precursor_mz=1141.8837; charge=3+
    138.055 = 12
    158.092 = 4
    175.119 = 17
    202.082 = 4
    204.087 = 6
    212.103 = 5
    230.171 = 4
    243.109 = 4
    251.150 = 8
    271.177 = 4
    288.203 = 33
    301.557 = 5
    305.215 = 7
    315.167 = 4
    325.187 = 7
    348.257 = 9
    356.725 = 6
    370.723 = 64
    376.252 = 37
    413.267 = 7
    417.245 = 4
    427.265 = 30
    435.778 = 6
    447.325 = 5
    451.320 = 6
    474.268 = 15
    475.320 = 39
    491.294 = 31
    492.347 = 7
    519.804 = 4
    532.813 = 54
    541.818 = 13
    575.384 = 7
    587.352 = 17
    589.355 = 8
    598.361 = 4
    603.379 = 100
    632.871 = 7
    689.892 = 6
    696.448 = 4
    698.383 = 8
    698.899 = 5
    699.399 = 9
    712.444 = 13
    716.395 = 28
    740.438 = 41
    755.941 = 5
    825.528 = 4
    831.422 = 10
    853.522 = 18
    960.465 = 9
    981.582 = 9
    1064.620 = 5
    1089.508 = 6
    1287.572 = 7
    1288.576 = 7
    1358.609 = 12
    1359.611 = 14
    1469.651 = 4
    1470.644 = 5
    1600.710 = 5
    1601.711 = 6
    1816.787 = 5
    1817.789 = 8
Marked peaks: 175.12 -> y1; 288.20 -> y2; 417.25 -> y3; 474.27 -> y4; 587.35 -> y5; 716.40 -> y6; 831.42 -> y7; 960.47 -> y8; 1089.51 -> y9; 376.25 -> b1; 475.32 -> b2; 603.38 -> b3; 740.44 -> b4; 370.72 -> b4^2; 853.52 -> b5; 427.27 -> b5^2; 981.58 -> b6; 491.29 -> b6^2; 541.82 -> b7^2; 598.36 -> b8^2; 698.90 -> b10^2; 158.09 -> y1-NH3; 271.18 -> y2-NH3; 698.38 -> y6-H2O; 1287.57 -> y11-H3PO4; 1358.61 -> y12-H3PO4; 1600.71 -> y14-H3PO4; 1816.79 -> y16-H3PO4; 1064.62 -> b7-H2O; 532.81 -> b7-H2O^2; 589.36 -> b8-H2O^2; 632.87 -> b9-H2O^2; 689.89 -> b10-H2O^2; 348.26 -> a1; 447.33 -> a2; 575.38 -> a3; 712.44 -> a4; 825.53 -> a5; 202.08 -> int(SN); 243.11 -> int(NQ); 251.15 -> int(HL); 315.17 -> int(ISN); 305.22 -> tag ion; 1288.58 -> y11-H3PO4 iso1; 1359.61 -> y12-H3PO4 iso1; 1601.71 -> y14-H3PO4 iso1; 1817.79 -> y16-H3PO4 iso1
Interpretation: [TMTpro]-AVQHLQTISNLSENQAS[Phospho]EEEDELGELR, high, 90%; else [TMTpro]-AVQHLQTIS[Phospho]NLSENQASEEEDELGELR, very low, 5%
Modifications: a TMTpro tag on the N-terminus and phosphorylation on S17 | Formula: C133[13C]7H229N38[15N]2O57P | Source protein: Protein phosphatase 1 regulatory subunit 1B (Ppp1r1b, Q60829) | Precursor neutral mass: 3422.629 Da | Order not shown by the fragments: S9-N10, L11-E18

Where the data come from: The sample was prepared from Mus musculus. Conditions of this sample: material: brain. Proteins were cut into peptides with trypsin. Acquisition details: instrument Q Exactive HF, fragmentation HCD.